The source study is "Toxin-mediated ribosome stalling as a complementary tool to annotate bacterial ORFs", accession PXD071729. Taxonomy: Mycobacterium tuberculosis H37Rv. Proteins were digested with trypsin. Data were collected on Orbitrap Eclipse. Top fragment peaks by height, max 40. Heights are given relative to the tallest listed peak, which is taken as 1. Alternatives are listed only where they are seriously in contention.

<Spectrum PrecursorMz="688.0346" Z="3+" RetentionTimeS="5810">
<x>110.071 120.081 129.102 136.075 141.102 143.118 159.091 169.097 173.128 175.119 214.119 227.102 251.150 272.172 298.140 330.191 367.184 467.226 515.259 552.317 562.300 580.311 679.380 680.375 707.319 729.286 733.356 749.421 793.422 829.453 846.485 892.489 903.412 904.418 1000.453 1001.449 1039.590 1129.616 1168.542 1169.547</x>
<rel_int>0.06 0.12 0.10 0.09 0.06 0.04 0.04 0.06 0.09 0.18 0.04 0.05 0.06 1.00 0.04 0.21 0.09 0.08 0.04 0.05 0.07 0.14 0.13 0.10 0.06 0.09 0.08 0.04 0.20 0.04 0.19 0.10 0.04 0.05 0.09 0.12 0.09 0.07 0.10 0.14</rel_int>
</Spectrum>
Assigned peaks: [(175.119, "y_1"), (749.421, "y_7"), (846.485, "y_8"), (1129.616, "y_10"), (829.453, "y_8-NH3"), (173.128, "a_2"), (110.071, "imm H"), (136.075, "imm Y"), (159.091, "imm W")]
Putative peptide: TVPPTATHQPWPGVIAAYR (toss-up)
Observed mass: 2061.082 Da
Probably mixed in: HLDTIVNVPAPSWDAGDPR (3+, m/z 687.35): b_2 251.150, y_2 272.172, b_4 467.226, y_5 515.259, b_5 580.311, b_6 679.380, b_7 793.422, b_8 892.489, y_9 1000.453, y_11 1168.542